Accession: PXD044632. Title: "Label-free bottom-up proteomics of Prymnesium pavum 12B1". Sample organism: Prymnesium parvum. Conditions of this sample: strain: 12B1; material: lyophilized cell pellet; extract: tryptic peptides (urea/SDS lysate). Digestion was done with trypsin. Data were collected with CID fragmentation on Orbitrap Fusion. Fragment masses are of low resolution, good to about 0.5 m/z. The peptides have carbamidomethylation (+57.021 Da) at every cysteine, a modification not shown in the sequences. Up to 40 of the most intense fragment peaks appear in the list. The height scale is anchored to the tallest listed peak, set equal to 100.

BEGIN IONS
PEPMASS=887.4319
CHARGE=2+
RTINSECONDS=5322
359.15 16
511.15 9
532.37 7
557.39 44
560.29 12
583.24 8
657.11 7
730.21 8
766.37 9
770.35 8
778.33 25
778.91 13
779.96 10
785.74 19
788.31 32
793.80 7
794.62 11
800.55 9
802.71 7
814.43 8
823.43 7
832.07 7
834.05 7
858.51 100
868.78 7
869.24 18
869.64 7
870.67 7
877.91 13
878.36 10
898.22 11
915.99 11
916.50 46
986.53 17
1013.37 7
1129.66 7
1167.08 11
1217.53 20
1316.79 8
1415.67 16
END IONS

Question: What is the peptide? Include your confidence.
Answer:
* DISDEDIQPGFVVSPR, probability 0.99

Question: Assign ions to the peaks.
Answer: 359.15 = y3, 532.37 = a5, 557.39 = y5, 560.29 = b5, 657.11 = b6-H2O, 770.35 = b7-H2O, 788.31 = b7, 858.51 = y8, 878.36 = parent-H2O²⁺, 916.50 = b8, 986.53 = y9, 1013.37 = b9, 1217.53 = b11, 1316.79 = b12, 1415.67 = b13

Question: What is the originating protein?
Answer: Eukaryotic peptide chain release factor GTP-binding subunit (AB1Y20_011655, A0AB34IKF1), residues 653 to 668.

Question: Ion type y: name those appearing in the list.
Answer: y3, y5, y8 and y9.

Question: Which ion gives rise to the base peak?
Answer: m/z 858.51 is labelled y8, which refers to the last 8 residues (PGFVVSPR), charge 1+.

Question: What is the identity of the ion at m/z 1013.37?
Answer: m/z 1013.37 = b9; the first 9 residues (DISDEDIQP), charge 1+.